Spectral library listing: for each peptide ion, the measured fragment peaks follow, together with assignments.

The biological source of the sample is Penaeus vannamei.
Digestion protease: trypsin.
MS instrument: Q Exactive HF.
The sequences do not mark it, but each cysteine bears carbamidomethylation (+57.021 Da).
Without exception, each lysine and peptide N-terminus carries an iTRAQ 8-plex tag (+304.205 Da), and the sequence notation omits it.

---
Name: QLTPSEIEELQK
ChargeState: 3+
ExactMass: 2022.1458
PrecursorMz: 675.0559
masses: [102.055, 110.071, 136.076, 143.101, 145.099, 163.111, 197.129, 201.182, 215.140, 219.192, 241.082, 242.150, 243.134, 259.092, 281.185, 296.124, 305.210, 314.134, 344.165, 372.176, 433.268, 451.316, 471.764, 546.354, 556.257, 561.366, 562.350, 579.376, 603.384, 629.392, 647.401, 692.457, 821.503, 849.462, 932.532, 950.545, 960.530, 1073.613, 1202.663, 1331.688]
heights: [24, 11, 16, 15, 20, 10, 12, 48, 13, 49, 12, 15, 21, 21, 11, 23, 17, 21, 12, 11, 39, 100, 15, 40, 11, 19, 50, 43, 10, 30, 97, 24, 18, 12, 11, 13, 79, 22, 11, 11]
assignment: ["imm. E", null, null, null, null, null, "int(LT-H2O)", null, "int(LT)", null, "int(EE-H2O)", "int(LQ)", "int(EI)", "int(EE)", null, "int(PSE-H2O)", "whole tag", "int(PSE)", null, "int(EIE)", "b1", "y1", null, "b2", "int(PSEIE)", "y2-H2O", "y2-NH3", "y2", null, "b3-H2O", "b3", "y3", "y4", null, "y5-H2O", "y5", "b6", "b7", "b8", "b9"]
Estimated probability: 99%

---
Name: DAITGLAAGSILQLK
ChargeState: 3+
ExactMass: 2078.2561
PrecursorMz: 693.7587
masses: [145.099, 173.128, 198.087, 201.124, 201.182, 219.192, 233.165, 242.150, 253.079, 261.160, 267.134, 305.209, 337.727, 344.203, 348.192, 372.712, 376.186, 381.718, 420.237, 438.259, 451.316, 473.778, 491.273, 509.298, 537.807, 564.400, 604.359, 666.340, 674.447, 675.433, 705.412, 762.429, 805.544, 875.513, 946.550, 1017.579, 1022.514, 1121.588, 1143.627, 1161.632]
heights: [16, 17, 9, 27, 33, 43, 13, 18, 13, 11, 15, 16, 10, 10, 29, 36, 15, 11, 16, 51, 100, 71, 19, 24, 11, 56, 29, 14, 9, 26, 9, 68, 37, 43, 34, 15, 22, 10, 44, 14]
assignment: [null, "int(SI-CO)", null, "int(SI)", null, null, null, "int(LQ)", null, null, null, "whole tag", null, null, null, null, null, null, "b1", null, "y1", null, "b2", null, null, "y2", "b3", null, "y3-H2O", "y3-NH3", "b4", "b5", "y4", "b6", "b7", "b8", null, null, "b10-H2O", "b10"]
Estimated probability: 99%

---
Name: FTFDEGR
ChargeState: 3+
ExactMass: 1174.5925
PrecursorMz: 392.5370
masses: [141.093, 143.099, 145.100, 146.096, 147.110, 149.023, 153.109, 158.094, 158.109, 159.104, 160.088, 160.116, 163.111, 170.118, 172.124, 174.131, 175.120, 181.637, 183.639, 188.147, 201.182, 215.115, 219.193, 221.128, 232.141, 263.102, 305.212, 333.167, 333.218, 361.183, 362.268, 366.271, 374.230, 386.214, 424.284, 452.278, 476.210, 535.318, 623.279, 724.329]
heights: [39, 12, 34, 7, 9, 27, 66, 10, 8, 23, 10, 8, 19, 51, 100, 92, 25, 15, 19, 24, 9, 7, 9, 21, 29, 9, 14, 24, 12, 44, 18, 27, 15, 10, 11, 34, 48, 13, 21, 10]
assignment: [null, null, null, null, null, null, null, "y1-NH3", null, null, null, null, null, null, null, null, "y1", null, null, null, null, "y2-NH3", null, null, "y2", null, "whole tag", null, null, "y3", null, null, null, null, "a1", "b1", "y4", "b2-H2O", "y5", "y6"]
Estimated probability: 99%

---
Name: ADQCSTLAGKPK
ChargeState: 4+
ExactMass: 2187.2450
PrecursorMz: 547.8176
masses: [110.072, 133.043, 141.093, 143.101, 143.110, 145.100, 145.110, 147.110, 153.108, 157.097, 159.104, 163.111, 201.182, 203.184, 219.192, 221.194, 223.201, 232.192, 253.079, 274.688, 284.180, 305.210, 310.168, 314.144, 323.217, 342.179, 376.246, 377.200, 418.293, 433.268, 451.315, 491.273, 519.349, 530.358, 537.294, 554.866, 561.363, 611.410, 619.333, 791.524]
heights: [18, 17, 21, 31, 15, 48, 15, 20, 14, 15, 15, 18, 84, 28, 100, 31, 15, 37, 32, 17, 14, 52, 14, 52, 14, 38, 33, 30, 14, 26, 55, 35, 34, 21, 70, 35, 15, 14, 30, 41]
assignment: [null, "imm. C(cam)", null, null, null, null, null, null, null, null, null, null, null, null, null, null, null, null, null, "y2++", null, "whole tag", null, null, null, null, "b1", null, null, null, "y1", "b2", "y4++", "y2-H2O", null, "y5++", "int(AGK)", "y6++", "b3", null]
Estimated probability: 99%